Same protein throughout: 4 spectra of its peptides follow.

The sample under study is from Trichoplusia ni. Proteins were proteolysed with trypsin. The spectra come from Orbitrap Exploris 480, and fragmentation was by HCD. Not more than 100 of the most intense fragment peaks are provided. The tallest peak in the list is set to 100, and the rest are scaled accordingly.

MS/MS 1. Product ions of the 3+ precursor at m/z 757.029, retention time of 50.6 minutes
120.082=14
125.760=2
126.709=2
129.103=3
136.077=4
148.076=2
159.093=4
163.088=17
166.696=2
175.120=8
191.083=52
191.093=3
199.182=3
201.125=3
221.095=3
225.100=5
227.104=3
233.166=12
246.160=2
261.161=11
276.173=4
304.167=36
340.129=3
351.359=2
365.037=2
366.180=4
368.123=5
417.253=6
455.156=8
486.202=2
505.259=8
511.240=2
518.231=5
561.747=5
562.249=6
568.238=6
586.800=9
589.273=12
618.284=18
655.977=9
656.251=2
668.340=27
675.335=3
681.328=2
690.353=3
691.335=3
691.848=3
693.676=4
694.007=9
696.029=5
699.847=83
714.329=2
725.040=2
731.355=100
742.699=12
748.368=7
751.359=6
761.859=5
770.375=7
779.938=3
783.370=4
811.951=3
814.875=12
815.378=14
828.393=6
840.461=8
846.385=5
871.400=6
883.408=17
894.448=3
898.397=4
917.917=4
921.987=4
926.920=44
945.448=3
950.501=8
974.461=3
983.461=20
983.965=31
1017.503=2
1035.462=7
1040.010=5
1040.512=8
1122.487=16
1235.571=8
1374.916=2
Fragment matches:
  175.12 y_1
  246.16 y_2
  505.26 y_4
  731.36 y_6
  366.18 y_6^2+
  846.39 y_7
  945.45 y_8
  586.80 y_10^2+
  699.85 y_12^2+
  814.88 y_14^2+
  883.41 y_15^2+
  926.92 y_16^2+
  618.28 y_16^3+
  983.46 y_17^2+
  655.98 y_17^3+
  1040.01 y_18^2+
  693.68 y_18^3+
  191.08 b_1
  304.17 b_2
  417.25 b_3
  871.40 b_7
  714.33 y_6-NH3
  691.34 y_12-NH3^2+
  917.92 y_16-H2O^2+
  974.46 y_17-H2O^2+
  163.09 a_1
  276.17 a_2
  751.36 prec-NH3^3+
  201.13 int LS
  225.10 int SH
  227.10 int PE
  340.13 int SHD
  368.12 int HDD
  455.16 int SHDD
  486.20 int PEMQ
  668.34 int PERAVD
  120.08 imm. F
  815.38 y_14^2+ iso1
  983.97 y_17^2+ iso1
  1040.51 y_18^2+ iso1
Proposed sequence: [+43.0058]-FLLSHDDPERAVDPEMQAR (prob. 0.90)

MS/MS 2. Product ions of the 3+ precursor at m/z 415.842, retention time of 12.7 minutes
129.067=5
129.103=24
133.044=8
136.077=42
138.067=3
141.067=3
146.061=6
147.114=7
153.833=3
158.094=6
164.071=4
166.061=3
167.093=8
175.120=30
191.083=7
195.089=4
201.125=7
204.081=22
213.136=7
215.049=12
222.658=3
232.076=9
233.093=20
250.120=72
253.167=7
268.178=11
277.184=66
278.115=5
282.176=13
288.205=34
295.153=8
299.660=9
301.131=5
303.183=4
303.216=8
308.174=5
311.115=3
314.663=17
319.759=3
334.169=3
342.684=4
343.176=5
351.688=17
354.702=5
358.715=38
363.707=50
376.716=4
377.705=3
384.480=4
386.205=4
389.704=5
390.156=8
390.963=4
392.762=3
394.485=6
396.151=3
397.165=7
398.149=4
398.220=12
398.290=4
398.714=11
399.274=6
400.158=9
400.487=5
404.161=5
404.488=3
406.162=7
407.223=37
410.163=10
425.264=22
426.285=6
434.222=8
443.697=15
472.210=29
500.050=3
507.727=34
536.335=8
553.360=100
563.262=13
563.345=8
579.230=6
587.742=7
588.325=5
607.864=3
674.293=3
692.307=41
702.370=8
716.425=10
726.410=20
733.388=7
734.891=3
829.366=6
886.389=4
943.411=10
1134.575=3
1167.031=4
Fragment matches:
  175.12 y_1
  434.22 y_3
  563.26 y_4
  692.31 y_5
  829.37 y_6
  886.39 y_7
  443.70 y_7^2+
  943.41 y_8
  472.21 y_8^2+
  507.73 y_9^2+
  587.74 y_10^2+
  232.08 b_2
  158.09 y_1-NH3
  674.29 y_5-H2O
  579.23 y_10-NH3^2+
  204.08 a_2
  396.15 int HEE
  133.04 imm. C(cam)
Proposed sequence: AC[+57.0215]AGGHEEC[+57.0215]VR (prob. 0.99)

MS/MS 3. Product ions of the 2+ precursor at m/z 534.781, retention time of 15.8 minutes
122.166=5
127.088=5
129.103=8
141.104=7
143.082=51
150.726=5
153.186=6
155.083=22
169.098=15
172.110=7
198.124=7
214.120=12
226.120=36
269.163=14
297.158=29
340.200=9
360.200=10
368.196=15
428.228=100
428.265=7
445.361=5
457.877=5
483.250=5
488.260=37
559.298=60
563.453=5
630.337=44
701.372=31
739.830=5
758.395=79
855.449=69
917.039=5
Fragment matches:
  360.20 y_4
  488.26 y_6
  559.30 y_7
  630.34 y_8
  701.37 y_9
  758.40 y_10
  855.45 y_11
  428.23 y_11^2+
  143.08 b_2
  214.12 b_3
  368.20 b_5
  340.20 a_5
  127.09 int PG-CO
  141.10 int AP-CO
  155.08 int PG
  169.10 int AP
  226.12 int APG
  297.16 int AAPG
Proposed sequence: AAAPGAAAGAGGAR (prob. 0.99)

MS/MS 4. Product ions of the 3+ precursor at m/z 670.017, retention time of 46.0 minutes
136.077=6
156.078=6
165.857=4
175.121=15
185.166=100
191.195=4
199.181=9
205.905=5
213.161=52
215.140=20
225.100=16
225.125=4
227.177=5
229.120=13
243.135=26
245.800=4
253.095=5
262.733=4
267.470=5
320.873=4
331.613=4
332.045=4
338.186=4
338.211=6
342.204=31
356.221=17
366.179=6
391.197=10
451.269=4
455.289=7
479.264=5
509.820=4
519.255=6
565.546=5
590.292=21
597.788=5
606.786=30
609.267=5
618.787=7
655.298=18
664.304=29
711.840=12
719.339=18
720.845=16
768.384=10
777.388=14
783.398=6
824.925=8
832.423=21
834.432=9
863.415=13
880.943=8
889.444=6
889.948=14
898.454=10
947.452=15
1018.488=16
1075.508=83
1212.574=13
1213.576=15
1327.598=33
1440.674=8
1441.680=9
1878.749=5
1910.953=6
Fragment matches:
  175.12 y_1
  391.20 y_3
  519.26 y_4
  590.29 y_5
  719.34 y_6
  832.42 y_7
  947.45 y_8
  1018.49 y_9
  1075.51 y_10
  1212.57 y_11
  606.79 y_11^2+
  1327.60 y_12
  664.30 y_12^2+
  1440.67 y_13
  720.85 y_13^2+
  777.39 y_14^2+
  898.45 y_16^2+
  213.16 b_2
  342.20 b_3
  455.29 b_4
  597.79 y_11-H2O^2+
  655.30 y_12-H2O^2+
  711.84 y_13-H2O^2+
  768.38 y_14-H2O^2+
  824.93 y_15-H2O^2+
  889.44 y_16-H2O^2+
  889.95 y_16-NH3^2+
  185.17 a_2
  199.18 int IL-CO
  215.14 int EI-CO
  225.10 int N[+0.9840]H-CO
  225.13 int EI-H2O
  227.18 int IL
  229.12 int VE
  243.14 int EI
  253.10 int N[+0.9840]H
  338.21 int EIL-H2O
  356.22 int EIL
  366.18 int LN[+0.9840]H
  479.26 int LLN[+0.9840]H
  1213.58 y_11 iso1
  1441.68 y_13 iso1
Proposed sequence: IVEILLN[+0.9840]HGADIEAQSER (prob. 0.99)

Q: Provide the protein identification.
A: Ankyrin repeat domain-containing protein 17 isoform X1 (LOC113496677, A0A7E5VUF2).